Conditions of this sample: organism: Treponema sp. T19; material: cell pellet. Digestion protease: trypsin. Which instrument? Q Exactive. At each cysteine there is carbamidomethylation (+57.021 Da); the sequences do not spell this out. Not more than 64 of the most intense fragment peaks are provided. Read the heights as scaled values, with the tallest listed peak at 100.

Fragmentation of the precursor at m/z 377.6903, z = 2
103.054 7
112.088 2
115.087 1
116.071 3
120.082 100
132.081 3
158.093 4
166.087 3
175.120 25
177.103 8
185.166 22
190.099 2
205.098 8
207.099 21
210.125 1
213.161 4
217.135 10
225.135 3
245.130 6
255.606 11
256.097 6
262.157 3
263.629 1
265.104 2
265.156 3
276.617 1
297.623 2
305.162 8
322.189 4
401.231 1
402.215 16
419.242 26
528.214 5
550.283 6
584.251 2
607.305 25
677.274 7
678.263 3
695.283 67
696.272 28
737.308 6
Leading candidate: unidentified
Observed mass: 753.366 Da